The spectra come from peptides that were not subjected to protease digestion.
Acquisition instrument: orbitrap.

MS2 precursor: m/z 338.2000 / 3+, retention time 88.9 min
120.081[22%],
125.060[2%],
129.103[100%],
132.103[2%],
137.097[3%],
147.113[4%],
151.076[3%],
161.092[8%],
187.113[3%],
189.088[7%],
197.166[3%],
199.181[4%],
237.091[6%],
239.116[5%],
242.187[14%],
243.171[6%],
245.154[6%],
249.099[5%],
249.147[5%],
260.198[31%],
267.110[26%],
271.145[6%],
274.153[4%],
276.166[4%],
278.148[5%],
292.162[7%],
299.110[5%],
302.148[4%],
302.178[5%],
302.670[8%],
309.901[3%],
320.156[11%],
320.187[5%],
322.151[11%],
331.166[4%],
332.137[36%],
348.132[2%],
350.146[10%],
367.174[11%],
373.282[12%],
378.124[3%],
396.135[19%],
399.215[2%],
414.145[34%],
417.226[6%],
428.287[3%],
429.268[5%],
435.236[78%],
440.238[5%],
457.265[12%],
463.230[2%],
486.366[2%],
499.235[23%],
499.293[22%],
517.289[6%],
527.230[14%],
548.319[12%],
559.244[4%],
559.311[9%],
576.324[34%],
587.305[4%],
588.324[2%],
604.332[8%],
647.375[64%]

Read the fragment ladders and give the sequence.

The precursor at m/z 338.2000 with charge 3+ has a neutral mass of 1011.578 Da.

y-ion series, C-terminus onward, starting at 19.018 (water plus a proton):
y1 132.103: +113.085 = L/I
y2 260.198: +128.095 = K
y3 373.282: +113.084 = L/I
y4 486.366: +113.084 = L/I
From the last y ion to the whole peptide (MH+): 526.22 = an open gap

b series read N-terminus first; origin at a proton (1.007):
b2 267.110: +266.103 = a gap that could be E + H
b3 414.145: +147.035 = M(+15.99)
b4 527.230: +113.085 = L/I

Result: {266.103}M[Oxidation]LLLKL, incomplete where a mass is shown. Mass does not tell L from I, so L stands for either.

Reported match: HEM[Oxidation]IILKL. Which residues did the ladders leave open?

HE accounts for the 266.103 gap (calc. 266.102).
The whole peptide comes to 1011.579 Da, against 1011.578 measured.

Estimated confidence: firm
Fragment matches: y1 at 132.103; y2 at 260.198; y3 at 373.282; y4 at 486.366; b2 at 267.110; b3 at 414.145; b4 at 527.230; y2-H2O at 242.187; y2-NH3 at 243.171; b2-H2O at 249.099; b3-CH4SO at 350.146; b3-H2O at 396.135; b4-CH4SO at 463.230; a2 at 239.116; a4 at 499.235